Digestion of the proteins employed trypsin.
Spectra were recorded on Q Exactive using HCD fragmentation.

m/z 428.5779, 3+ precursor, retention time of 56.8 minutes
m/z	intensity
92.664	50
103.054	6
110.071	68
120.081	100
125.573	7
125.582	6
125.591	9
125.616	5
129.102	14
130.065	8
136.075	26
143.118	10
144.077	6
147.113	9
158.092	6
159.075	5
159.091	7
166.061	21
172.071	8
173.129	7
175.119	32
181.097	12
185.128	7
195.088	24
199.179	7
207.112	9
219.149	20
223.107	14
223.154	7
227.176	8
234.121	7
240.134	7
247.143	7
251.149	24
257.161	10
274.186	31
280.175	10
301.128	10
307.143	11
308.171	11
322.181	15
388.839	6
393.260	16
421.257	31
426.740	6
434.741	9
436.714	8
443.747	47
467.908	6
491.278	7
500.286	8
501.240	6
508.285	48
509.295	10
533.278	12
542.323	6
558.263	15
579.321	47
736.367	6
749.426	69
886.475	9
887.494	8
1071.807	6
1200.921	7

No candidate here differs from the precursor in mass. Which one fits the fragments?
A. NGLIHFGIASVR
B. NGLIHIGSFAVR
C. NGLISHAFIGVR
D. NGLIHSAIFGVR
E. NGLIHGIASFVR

NGLIHGIASFVR, candidate E.

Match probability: 99%
Peak assignments:
110.071  imm H
120.081  imm F
144.077  a2+
158.092  y1-NH3+
159.075  int(AS)
172.071  b2+
175.119  y1+
185.128  int(IA)
195.088  int(HG)
199.179  int(LI-CO)
219.149  int(FV-CO)
223.154  int(IH-CO)
227.176  int(LI)
247.143  int(FV)
251.149  int(IH)
257.161  a3+
274.186  y2+
308.171  int(IHG)
421.257  y3+
434.741  y8-H2O++
443.747  y8++
491.278  y9-H2O++
500.286  y9++
508.285  y4+
579.321  y5+
749.426  y7+
886.475  y8+